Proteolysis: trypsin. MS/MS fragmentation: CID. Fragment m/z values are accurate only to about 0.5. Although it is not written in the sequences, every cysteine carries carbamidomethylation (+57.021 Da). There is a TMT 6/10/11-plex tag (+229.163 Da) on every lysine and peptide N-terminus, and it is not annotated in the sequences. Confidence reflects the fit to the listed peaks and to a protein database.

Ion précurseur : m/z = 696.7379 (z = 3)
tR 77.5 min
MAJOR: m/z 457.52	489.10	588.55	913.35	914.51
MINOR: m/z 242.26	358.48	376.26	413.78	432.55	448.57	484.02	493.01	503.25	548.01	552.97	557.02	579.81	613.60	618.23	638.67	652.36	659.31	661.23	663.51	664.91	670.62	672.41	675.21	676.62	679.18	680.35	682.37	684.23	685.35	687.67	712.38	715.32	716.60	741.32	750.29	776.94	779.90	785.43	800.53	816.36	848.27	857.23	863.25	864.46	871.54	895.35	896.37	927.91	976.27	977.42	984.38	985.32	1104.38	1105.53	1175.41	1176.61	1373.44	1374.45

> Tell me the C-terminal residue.
Lysine, K.

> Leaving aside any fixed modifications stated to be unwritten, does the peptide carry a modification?
No, nothing to report.

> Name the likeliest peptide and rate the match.
EEVYIIQAPTPEIK
Est. probability: 99%

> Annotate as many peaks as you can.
[(489.10, "y2"), (618.23, "y3"), (715.32, "y4"), (358.48, "y4++"), (913.35, "y6"), (457.52, "y6++"), (984.38, "y7"), (493.01, "y7++"), (750.29, "b4"), (863.25, "b5"), (976.27, "b6"), (1104.38, "b7"), (552.97, "b7++"), (1175.41, "b8"), (588.55, "b8++"), (687.67, "b10++"), (895.35, "y6-H2O"), (914.51, "y6 isotope"), (985.32, "y7 isotope")]